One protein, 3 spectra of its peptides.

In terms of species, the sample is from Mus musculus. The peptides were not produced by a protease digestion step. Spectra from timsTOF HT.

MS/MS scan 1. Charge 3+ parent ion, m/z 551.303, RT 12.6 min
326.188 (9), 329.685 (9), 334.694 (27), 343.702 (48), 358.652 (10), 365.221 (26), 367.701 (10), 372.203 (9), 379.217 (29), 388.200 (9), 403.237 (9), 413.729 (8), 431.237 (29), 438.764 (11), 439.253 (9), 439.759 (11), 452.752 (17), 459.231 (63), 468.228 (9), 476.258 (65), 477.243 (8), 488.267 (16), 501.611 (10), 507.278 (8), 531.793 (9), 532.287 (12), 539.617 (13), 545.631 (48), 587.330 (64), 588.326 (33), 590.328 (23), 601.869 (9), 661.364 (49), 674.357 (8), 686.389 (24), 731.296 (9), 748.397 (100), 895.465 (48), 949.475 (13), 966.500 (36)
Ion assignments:
477.243: y4+
590.328: y5+
661.364: y6+
748.397: y7+
895.465: y8+
966.500: y9+
388.200: b4+
459.231: b5+
587.330: b6+
686.389: b7+
343.702: b7++
379.217: b8++
452.752: b9++
531.793: b11++
588.326: b12++
949.475: y9-NH3+
334.694: b7-H2O++
431.237: a5+
545.631: precursor-NH3+++
Likeliest peptide: RSGSAKVAFSAIRSTN
Chance of being right: 99%

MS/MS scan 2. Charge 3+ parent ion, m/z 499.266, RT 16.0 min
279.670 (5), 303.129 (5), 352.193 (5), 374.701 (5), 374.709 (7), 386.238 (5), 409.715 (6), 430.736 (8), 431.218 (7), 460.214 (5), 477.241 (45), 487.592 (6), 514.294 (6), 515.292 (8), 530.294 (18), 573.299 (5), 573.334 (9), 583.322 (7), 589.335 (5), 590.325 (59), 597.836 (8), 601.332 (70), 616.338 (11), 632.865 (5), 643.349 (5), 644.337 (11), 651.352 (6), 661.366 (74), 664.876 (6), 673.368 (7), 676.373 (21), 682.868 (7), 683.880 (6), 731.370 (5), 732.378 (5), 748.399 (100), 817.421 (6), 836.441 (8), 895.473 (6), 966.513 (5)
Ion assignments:
477.241: y4+
590.325: y5+
661.366: y6+
895.473: y8+
966.513: y9+
632.865: y12++
676.373: y13++
303.129: b4+
431.218: b5+
530.294: b6+
601.332: b7+
748.399: b8+
374.701: b8++
460.214: y4-NH3+
573.299: y5-NH3+
643.349: y6-H2O+
644.337: y6-NH3+
583.322: b7-H2O+
731.370: b8-NH3+
817.421: b9-H2O+
673.368: b14-H2O++
573.334: a7+
386.238: internal SAKV
Likeliest peptide: SGSAKVAFSAIRSTN
Chance of being right: 99%

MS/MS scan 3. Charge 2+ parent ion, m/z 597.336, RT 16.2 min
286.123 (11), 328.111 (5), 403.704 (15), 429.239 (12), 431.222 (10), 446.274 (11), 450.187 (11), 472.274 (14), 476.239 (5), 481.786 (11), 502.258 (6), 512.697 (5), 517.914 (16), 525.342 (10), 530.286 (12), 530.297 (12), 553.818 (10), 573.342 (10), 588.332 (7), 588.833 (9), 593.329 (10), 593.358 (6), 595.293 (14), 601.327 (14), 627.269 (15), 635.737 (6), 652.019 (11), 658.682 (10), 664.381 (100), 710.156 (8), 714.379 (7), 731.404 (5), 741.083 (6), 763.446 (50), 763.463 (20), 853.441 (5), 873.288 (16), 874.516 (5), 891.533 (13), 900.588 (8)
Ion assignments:
446.274: y4+
593.329: y5+
664.381: y6+
763.446: y7+
891.533: y8+
481.786: y9++
553.818: y11++
431.222: b5+
530.297: b6+
601.327: b7+
429.239: y4-NH3+
874.516: y8-NH3+
588.332: precursor-H2O++
588.833: precursor-NH3++
Likeliest peptide: SGSAKVAFSAIR
Chance of being right: 99%

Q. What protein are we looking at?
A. Cerebellin-1 (Cbln1, Q9R171).

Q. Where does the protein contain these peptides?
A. RSGSAKVAFSAIRSTN (56-71), SGSAKVAFSAIR (57-68), SGSAKVAFSAIRSTN (57-71).

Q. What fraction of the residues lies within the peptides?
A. 16 of 193 residues, which is 8%.